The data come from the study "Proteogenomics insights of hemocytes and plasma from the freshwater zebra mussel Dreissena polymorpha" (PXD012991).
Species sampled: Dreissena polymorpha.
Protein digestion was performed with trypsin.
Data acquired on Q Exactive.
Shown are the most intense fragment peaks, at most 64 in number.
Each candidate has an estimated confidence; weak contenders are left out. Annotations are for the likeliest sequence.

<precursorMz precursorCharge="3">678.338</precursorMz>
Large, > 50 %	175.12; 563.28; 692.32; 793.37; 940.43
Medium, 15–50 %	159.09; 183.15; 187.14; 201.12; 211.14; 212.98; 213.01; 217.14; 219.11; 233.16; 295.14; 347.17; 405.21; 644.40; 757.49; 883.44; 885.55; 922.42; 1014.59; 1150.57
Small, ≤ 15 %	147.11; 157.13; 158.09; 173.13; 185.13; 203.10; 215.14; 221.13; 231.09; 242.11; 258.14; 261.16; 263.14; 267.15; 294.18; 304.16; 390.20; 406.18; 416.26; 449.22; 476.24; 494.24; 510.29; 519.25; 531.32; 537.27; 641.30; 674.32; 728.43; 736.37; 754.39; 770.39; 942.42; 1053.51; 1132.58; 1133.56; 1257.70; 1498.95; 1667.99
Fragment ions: y1 (175.12) | y2 (304.16) | y3 (405.21) | y4 (476.24) | y5 (563.28) | y6 (692.32) | y7 (793.37) | y8 (940.43) | y9 (1053.51) | y10 (1150.57) | y13^2+ (770.39) | b2 (219.11) | b3 (347.17) | b4 (494.24) | b5 (641.30) | b6 (754.39) | b7 (883.44) | y1-NH3 (158.09) | y8-H2O (922.42) | y10-NH3 (1133.56) | b6-H2O (736.37) | PL-CO internal (183.15) | TE-CO internal (203.10) | PL internal (211.14) | TE internal (231.09) | FL-CO internal (233.16) | FL internal (261.16) | FF-CO internal (267.15) | FF internal (295.14) | FLE internal (390.20) | FFLE internal (537.27)
First choice: FAQFFLEPLFTESATER [99%]
Modified residues: none; Elemental formula: C96H137N21O28; Backbone bonds with an ion: 15 of 16; Source protein: Insulin-degrading enzyme (DPMN_165406, A0A9D4EV98); Position in protein: 124-140; Protein's organism: Dreissena polymorpha; Precursor neutral mass: 2031.992 Da; Order not fixed by the main ion series: F1-A2